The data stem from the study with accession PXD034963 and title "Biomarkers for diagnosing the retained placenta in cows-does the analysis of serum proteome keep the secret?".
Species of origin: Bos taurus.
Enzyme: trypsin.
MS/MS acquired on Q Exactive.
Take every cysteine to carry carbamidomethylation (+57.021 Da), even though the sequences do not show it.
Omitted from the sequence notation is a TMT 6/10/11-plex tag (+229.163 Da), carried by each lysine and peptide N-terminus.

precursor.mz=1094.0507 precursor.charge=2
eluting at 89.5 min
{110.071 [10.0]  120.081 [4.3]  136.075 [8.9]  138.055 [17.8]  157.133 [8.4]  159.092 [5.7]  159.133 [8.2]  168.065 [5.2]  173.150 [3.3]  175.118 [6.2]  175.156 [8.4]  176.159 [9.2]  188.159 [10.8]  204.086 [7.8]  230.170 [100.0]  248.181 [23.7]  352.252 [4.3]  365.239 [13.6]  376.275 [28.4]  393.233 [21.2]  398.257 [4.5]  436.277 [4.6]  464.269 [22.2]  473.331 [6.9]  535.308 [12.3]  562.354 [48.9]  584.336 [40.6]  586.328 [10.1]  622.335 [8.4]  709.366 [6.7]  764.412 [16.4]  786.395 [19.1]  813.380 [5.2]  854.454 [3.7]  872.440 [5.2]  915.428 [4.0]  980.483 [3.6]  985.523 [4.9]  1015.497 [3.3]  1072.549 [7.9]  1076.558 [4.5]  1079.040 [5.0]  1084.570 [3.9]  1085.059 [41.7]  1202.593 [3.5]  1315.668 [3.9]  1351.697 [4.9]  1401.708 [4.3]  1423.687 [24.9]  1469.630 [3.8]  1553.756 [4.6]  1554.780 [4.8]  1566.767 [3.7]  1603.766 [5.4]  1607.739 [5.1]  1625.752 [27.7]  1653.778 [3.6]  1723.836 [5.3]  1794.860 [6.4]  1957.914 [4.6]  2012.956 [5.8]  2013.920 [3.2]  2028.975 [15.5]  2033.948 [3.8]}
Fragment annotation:
* 376.275 = y1
* 562.354 = y2
* 764.412 = y4
* 1202.593 = y8
* 1315.668 = y9
* 1723.836 = y13
* 1794.860 = y14
* 393.233 = b1
* 464.269 = b2
* 535.308 = b3
* 622.335 = b4
* 709.366 = b5
* 872.440 = b6
* 985.523 = b7
* 1072.549 = b8
* 1423.687 = b11
* 1625.752 = b13
* 1607.739 = b13-H2O
* 365.239 = a1
* 436.277 = a2
* 1085.059 = prec-H2O++
* 136.075 = immonium Y
* 159.092 = immonium W
* 230.170 = tag ion
Likeliest peptide: YAASSYLSLTDSDWK with a sodium ion in place of a proton (+21.982 Da) (unlocalised), 90%
Precursor neutral mass: 2186.087 Da